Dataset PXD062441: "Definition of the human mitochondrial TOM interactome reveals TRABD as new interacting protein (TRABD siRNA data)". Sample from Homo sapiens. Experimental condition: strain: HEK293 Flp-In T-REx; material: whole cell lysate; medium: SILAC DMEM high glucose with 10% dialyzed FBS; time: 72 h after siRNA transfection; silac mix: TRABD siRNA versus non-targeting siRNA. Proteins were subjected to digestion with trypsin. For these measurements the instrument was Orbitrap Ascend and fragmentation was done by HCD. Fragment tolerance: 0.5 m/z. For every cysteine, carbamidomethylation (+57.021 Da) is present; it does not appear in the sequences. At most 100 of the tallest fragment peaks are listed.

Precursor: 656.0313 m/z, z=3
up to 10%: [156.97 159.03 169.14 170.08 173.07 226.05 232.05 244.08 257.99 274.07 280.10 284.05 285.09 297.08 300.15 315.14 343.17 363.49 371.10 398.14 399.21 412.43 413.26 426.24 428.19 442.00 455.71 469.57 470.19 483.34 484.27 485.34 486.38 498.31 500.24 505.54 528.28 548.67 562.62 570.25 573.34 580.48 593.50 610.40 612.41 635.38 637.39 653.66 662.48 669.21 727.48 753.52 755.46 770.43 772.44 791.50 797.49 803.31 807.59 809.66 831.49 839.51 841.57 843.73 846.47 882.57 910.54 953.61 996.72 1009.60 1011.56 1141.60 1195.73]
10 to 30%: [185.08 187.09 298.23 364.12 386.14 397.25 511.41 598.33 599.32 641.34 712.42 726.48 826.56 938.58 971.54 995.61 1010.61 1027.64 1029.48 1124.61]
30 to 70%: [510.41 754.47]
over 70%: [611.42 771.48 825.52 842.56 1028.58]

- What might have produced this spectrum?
  LIHFSGVALGEACTIVLR[Label:13C(6)15N(4)]
ID confidence: 99%

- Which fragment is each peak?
  185.08: y1, 298.23: y2, 364.12: b3, 397.25: y3, 398.14: y3 iso1, 413.26: b8(2+), 498.31: b10(2+), 510.41: y4, 598.33: b5 or b12(2+), 611.42: y5, 612.41: y5 iso1, 637.39: b6-H2O, 726.48: a7, 754.47: b7, 755.46: b7 iso1, 771.48: y6, 772.44: y6 iso1, 797.49: a8, 825.52: b8, 826.56: b8 iso1, 842.56: y7, 843.73: y7 iso1, 882.57: b17-H2O(2+), 938.58: b9, 971.54: y8, 995.61: b10, 996.72: b10 iso1, 1010.61: y9-H2O, 1011.56: y9-H2O iso1, 1028.58: y9, 1029.48: y9 iso1, 1124.61: b11, 1141.60: y10, 1195.73: b12

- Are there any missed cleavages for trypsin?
  Zero.